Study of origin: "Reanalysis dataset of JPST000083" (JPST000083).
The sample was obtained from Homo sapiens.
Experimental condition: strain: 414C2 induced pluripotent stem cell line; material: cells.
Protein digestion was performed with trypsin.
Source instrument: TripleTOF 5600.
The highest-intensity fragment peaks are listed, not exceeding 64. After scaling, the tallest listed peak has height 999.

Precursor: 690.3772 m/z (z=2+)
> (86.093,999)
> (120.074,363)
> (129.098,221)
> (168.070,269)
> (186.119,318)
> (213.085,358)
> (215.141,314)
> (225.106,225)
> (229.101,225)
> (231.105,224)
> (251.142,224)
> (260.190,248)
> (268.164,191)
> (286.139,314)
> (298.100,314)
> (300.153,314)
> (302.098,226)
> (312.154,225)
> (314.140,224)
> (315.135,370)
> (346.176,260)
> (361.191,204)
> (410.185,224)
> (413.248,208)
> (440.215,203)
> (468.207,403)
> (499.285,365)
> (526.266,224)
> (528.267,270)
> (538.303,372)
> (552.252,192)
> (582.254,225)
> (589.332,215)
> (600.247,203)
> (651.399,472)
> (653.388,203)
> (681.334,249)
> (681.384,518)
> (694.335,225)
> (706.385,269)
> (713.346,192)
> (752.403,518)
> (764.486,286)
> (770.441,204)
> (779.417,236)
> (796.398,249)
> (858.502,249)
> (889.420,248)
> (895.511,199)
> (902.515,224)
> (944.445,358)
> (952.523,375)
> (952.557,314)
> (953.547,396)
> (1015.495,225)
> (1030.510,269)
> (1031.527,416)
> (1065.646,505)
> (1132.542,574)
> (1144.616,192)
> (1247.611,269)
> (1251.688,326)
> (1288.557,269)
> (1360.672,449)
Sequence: QGELGMLLSYIR
Reliability: 0.90
Calculated mass: 1378.7279 Da
Share of listed intensity explained: 20%
Species: Homo sapiens
Measured neutral mass: 1378.740 Da
Stretches of unproven order: G2-E3, S9-R12
Peak labels: y4 = 538.303, y5 = 651.399, y6 = 764.486, y7 = 895.511, y8 = 952.523, y11 = 1251.688, b3 = 315.135, y10-NH3++ = 589.332, b3-NH3 = 298.100, b5-NH3 = 468.207, precursor-H2O++ = 681.384